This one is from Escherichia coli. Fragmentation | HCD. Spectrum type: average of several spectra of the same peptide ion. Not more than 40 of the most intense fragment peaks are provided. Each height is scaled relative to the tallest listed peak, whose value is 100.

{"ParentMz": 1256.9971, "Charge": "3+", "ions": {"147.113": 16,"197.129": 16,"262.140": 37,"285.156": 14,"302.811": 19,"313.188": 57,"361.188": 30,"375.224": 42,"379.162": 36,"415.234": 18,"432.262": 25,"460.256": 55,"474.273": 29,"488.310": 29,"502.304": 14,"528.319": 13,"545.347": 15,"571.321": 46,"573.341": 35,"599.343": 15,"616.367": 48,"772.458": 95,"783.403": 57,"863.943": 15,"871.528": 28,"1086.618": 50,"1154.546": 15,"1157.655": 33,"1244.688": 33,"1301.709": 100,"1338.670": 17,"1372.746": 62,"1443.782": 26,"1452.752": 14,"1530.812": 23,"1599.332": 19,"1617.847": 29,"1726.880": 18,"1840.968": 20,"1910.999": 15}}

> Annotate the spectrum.
  147.113 y1 +K
  262.140 y2 +D
  375.224 y3 +L
  488.310 y4 +I
  616.367 y5 +Q
  772.458 y7 +GV
  871.528 y8 +V
  1086.618 y10 +TN
  1157.655 y11 +A
  1244.688 y12 +S
  1301.709 y13 +G
  1372.746 y14 +A
  1443.782 y15 +A
  1530.812 y16 +S
  1617.847 y17 +S
  313.188 b4
  460.256 b5 +F
  573.341 b6 +L
  1726.880 b17
  863.943 b17^2
  1910.999 b19 +LA
  599.343 y5-NH3
  1840.968 y19-H2O
  432.262 a5
  545.347 a6
  285.156 int GVQ

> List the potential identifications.
AAVAFLGTTIDTNHTNVLALQSSAAGSATNVGVQILDK
Posterior probability: 0.99

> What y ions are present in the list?
y1, y2, y3, y4, y5, y7, y8, y10, y11, y12, y13, y14, y15, y16 and y17.

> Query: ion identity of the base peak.
At m/z 1301.709: y13, corresponding to the last 13 residues (GSATNVGVQILDK), charge 1+.

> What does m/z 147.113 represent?
m/z 147.113 represents y1, namely the last residue (K), charge 1+.